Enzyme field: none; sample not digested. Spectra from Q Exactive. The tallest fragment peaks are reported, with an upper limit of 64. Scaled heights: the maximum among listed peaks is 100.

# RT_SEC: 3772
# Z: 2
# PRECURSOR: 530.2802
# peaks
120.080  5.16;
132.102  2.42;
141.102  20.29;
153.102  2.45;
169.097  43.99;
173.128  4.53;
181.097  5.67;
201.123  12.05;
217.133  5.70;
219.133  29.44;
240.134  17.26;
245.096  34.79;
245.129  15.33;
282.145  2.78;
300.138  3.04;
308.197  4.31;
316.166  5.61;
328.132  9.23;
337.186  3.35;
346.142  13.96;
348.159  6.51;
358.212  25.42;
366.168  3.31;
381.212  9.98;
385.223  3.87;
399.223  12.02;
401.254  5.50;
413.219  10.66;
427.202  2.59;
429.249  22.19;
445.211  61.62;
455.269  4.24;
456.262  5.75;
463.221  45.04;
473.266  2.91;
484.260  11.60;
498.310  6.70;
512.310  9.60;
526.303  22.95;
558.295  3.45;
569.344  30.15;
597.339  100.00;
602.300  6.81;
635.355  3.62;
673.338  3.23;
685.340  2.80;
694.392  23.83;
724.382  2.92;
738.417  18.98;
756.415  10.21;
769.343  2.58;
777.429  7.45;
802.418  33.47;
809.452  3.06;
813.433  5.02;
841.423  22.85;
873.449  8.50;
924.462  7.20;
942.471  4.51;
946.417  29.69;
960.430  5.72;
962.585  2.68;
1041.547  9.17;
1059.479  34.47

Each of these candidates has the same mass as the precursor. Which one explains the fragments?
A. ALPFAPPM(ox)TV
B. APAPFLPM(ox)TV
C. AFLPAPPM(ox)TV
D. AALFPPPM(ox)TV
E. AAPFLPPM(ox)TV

B = APAPFLPM(ox)TV.

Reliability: confident
Fragment assignments:
m/z 120.080: imm. F
m/z 141.102: a2
m/z 169.097: b2
m/z 201.123: y2-18
m/z 217.133: internal PF-28
m/z 219.133: y2
m/z 240.134: b3
m/z 245.096: internal PM(ox)
m/z 245.129: internal PF
m/z 316.166: internal APF
m/z 328.132: internal PM(ox)T-18
m/z 337.186: b4
m/z 346.142: internal PM(ox)T
m/z 348.159: y3-18
m/z 358.212: internal PFL
m/z 366.168: y3
m/z 399.223: y4-64
m/z 413.219: internal PAPF
m/z 429.249: internal APFL
m/z 445.211: y4-18
m/z 463.221: y4
m/z 512.310: y5-64
m/z 526.303: internal PAPFL
m/z 558.295: y5-18
m/z 569.344: a6
m/z 597.339: b6
m/z 602.300: internal PFLPM(ox)
m/z 694.392: b7
m/z 777.429: b8-64
m/z 802.418: y7-18
m/z 813.433: a8
m/z 841.423: b8
m/z 873.449: y8-18
m/z 924.462: b9-18
m/z 942.471: b9